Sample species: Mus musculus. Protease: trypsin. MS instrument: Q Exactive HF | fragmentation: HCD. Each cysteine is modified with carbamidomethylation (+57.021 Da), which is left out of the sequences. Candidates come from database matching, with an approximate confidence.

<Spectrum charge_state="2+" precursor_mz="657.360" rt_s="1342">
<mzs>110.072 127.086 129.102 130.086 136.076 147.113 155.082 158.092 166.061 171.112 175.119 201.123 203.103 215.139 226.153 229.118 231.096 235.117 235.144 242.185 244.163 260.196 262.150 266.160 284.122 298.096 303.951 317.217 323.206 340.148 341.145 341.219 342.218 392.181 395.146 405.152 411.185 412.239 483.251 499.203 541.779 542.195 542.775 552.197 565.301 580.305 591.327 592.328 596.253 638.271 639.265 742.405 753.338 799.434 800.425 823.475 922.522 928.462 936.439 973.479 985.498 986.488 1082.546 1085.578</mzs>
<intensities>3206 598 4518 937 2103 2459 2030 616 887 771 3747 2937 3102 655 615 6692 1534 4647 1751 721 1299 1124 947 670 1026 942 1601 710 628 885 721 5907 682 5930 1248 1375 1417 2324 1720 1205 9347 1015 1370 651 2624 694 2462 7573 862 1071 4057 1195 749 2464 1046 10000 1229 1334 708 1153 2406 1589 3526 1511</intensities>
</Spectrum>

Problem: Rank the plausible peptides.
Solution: VEYVPKQEPPK - 99%

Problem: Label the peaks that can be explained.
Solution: y1-H2O (129.102); y1-NH3 (130.086); imm(Y) (136.076); y1 (147.113); a2 (201.123); y2-H2O (226.153); b2 (229.118); y2 (244.163); y3-H2O (323.206); y3 (341.219); b3 (392.181); y7++ (412.239); y5-H2O (580.305); y7 (823.475); y8 (922.522)

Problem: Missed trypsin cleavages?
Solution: Number missed: 1, directly after K6.

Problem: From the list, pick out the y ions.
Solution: y1, y2, y3, y7 and y8.

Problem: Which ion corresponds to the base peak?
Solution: m/z 823.475 is identified as y7, representing the last 7 residues (PKQEPPK), charge 1+.

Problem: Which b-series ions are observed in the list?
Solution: b2 and b3.